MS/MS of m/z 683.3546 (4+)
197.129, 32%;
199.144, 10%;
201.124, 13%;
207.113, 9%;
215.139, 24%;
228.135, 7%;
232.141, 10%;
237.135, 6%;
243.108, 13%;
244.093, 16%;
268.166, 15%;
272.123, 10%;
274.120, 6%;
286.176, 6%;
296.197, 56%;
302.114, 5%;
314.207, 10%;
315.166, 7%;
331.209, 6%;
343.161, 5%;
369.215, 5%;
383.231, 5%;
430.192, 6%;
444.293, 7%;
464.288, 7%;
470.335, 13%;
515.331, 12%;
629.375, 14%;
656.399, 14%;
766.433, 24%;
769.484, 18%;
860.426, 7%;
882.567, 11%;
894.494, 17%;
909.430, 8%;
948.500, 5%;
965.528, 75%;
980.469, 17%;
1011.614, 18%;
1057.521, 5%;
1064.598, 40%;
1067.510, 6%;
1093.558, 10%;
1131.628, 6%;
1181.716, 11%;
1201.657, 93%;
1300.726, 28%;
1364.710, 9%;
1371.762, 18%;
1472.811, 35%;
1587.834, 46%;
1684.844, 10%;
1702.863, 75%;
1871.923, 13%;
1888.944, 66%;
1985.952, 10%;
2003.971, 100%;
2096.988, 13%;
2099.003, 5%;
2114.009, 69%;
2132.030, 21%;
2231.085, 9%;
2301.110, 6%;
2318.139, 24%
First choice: LTVVSVQDWDDTAVHVAQHNALVGR
Confidence in the match: very strong
Molecular formula: C119H188N36O38 | Monoisotopic mass: 2729.3885 Da | Explained intensity: 83% | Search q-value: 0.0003 | Protein match: FeS cluster assembly protein SufD (sufD, A0ABY3Z9H1) | Order not shown by the fragments: L1-T2, G24-R25
What each peak is:
232.141  y2
331.209  y3
444.293  y4
515.331  y5
629.375  y6
766.433  y7
894.494  y8
965.528  y9
1064.598  y10
1201.657  y11
1300.726  y12
1371.762  y13
1472.811  y14
1587.834  y15
1702.863  y16
1888.944  y17
2003.971  y18
2132.030  y19
2231.085  y20
2318.139  y21
215.139  b2
314.207  b3
948.500  y9-NH3
1684.844  y16-H2O
1871.923  y17-NH3
1985.952  y18-H2O
2114.009  y19-H2O
1057.521  y19-H2O++
2301.110  y21-NH3
197.129  b2-H2O
296.197  b3-H2O
199.144  int. VV
201.124  int. TV
228.135  int. VQ
237.135  int. VH
244.093  int. QD
268.166  int. VVS-H2O
274.120  int. DW-CO
286.176  int. VVS
302.114  int. DW
315.166  int. SVQ
343.161  int. VQD
430.192  int. SVQD

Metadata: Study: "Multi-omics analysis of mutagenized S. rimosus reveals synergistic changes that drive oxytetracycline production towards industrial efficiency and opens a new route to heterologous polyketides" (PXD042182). The biological material was derived from Streptomyces rimosus subsp. rimosus. Peptides were generated by digestion with trypsin. For these measurements the instrument was Q Exactive HF. Fragments with a clear isotope pattern were recalculated as singly charged ions.